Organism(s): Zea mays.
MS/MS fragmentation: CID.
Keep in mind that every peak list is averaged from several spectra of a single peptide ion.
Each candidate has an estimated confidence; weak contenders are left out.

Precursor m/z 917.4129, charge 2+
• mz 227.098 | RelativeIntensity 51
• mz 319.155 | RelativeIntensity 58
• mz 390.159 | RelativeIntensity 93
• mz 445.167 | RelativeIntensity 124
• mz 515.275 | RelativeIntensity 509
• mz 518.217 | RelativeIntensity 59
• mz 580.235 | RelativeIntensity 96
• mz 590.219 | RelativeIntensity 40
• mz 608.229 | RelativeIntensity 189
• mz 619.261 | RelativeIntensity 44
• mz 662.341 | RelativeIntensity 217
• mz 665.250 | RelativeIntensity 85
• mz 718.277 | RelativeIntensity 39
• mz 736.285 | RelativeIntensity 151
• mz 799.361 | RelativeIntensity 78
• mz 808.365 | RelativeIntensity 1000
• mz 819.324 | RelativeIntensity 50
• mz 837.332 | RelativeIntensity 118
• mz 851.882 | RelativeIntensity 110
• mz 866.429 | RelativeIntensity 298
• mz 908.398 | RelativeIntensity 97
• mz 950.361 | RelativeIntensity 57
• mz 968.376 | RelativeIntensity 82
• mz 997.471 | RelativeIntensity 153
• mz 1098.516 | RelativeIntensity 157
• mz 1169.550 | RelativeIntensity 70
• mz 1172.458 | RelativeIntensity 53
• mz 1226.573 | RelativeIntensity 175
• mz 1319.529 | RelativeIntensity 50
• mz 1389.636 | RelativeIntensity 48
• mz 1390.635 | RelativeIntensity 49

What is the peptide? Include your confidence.
MSPEYGATMGFFPVDGK, probability 0.99

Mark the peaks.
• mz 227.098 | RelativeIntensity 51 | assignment internal PE
• mz 319.155 | RelativeIntensity 58 | assignment y3
• mz 390.159 | RelativeIntensity 93 | assignment internal PEY
• mz 445.167 | RelativeIntensity 124 | assignment b4
• mz 515.275 | RelativeIntensity 509 | assignment y5
• mz 518.217 | RelativeIntensity 59 | assignment internal PEYGA
• mz 580.235 | RelativeIntensity 96 | assignment a5
• mz 590.219 | RelativeIntensity 40 | assignment b5-H2O
• mz 608.229 | RelativeIntensity 189 | assignment b5
• mz 619.261 | RelativeIntensity 44 | assignment internal PEYGAT
• mz 662.341 | RelativeIntensity 217 | assignment y6
• mz 665.250 | RelativeIntensity 85 | assignment b6
• mz 718.277 | RelativeIntensity 39 | assignment b7-H2O
• mz 736.285 | RelativeIntensity 151 | assignment b7
• mz 799.361 | RelativeIntensity 78 | assignment y15-H2O^2
• mz 808.365 | RelativeIntensity 1000 | assignment y15^2
• mz 819.324 | RelativeIntensity 50 | assignment b8-H2O
• mz 837.332 | RelativeIntensity 118 | assignment b8
• mz 851.882 | RelativeIntensity 110 | assignment y16^2
• mz 866.429 | RelativeIntensity 298 | assignment y8
• mz 908.398 | RelativeIntensity 97 | assignment p-H2O^2
• mz 950.361 | RelativeIntensity 57 | assignment b9-H2O
• mz 968.376 | RelativeIntensity 82 | assignment b9
• mz 997.471 | RelativeIntensity 153 | assignment y9
• mz 1098.516 | RelativeIntensity 157 | assignment y10
• mz 1169.550 | RelativeIntensity 70 | assignment y11
• mz 1172.458 | RelativeIntensity 53 | assignment b11
• mz 1226.573 | RelativeIntensity 175 | assignment y12
• mz 1319.529 | RelativeIntensity 50 | assignment b12
• mz 1389.636 | RelativeIntensity 48 | assignment y13
• mz 1390.635 | RelativeIntensity 49 | assignment y13 iso1

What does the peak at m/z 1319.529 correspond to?
m/z 1319.529 corresponds to b12, i.e. the first 12 residues (MSPEYGATMGFF), charge 1+.

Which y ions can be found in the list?
y3, y5, y6, y8, y9, y10, y11, y12, y13, y15 and y16.

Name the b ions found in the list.
b4, b5, b6, b7, b8, b9, b11 and b12.

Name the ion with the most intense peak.
Identity of m/z 808.365: y15^2 - the last 15 residues (PEYGATMGFFPVDGK), charge 2+.